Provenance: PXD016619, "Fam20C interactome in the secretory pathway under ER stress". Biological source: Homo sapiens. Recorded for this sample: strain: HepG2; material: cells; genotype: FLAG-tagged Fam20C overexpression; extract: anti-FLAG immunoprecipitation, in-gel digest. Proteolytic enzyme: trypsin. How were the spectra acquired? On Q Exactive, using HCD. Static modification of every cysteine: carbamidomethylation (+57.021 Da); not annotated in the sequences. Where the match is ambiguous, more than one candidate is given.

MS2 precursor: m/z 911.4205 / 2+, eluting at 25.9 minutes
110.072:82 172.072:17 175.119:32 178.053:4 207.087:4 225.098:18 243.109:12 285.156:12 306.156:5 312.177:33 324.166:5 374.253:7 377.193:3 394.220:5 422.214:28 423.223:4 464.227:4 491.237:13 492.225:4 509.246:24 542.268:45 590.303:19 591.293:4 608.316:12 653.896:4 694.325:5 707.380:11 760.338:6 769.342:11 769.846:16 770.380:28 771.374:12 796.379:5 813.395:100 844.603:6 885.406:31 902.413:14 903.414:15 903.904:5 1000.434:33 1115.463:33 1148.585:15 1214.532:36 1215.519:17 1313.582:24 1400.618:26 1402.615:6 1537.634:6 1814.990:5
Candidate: NGLHSVVDDDLDTEHR
Confidence in the match: confident, 99%
Alternatives: none
Mods: none; Theoretical neutral mass: 1820.8289 Da; Intensity explained: 70%; Backbone bonds with an ion: 12 of 15; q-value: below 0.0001; Organism: Homo sapiens; Measured neutral mass: 1820.826 Da
Assigned peaks:
110.072  immonium H
172.072  b(2)
175.119  y(1)
207.087  internal HS-H2O
225.098  internal HS
285.156  b(3)
306.156  internal HSV-H2O
312.177  y(2)
324.166  internal HSV
394.220  a(4)
422.214  b(4)
491.237  b(5)-H2O
492.225  b(5)-NH3
509.246  b(5)
542.268  y(4)
590.303  b(6)-H2O
591.293  b(6)-NH3
608.316  b(6)
707.380  b(7)
760.338  y(13)-H2O^2
769.342  y(13)^2
769.846  y(13)^2+i
770.380  y(6)
885.406  y(7)
902.413  prec-H2O^2
1000.434  y(8)
1115.463  y(9)
1214.532  y(10)
1400.618  y(12)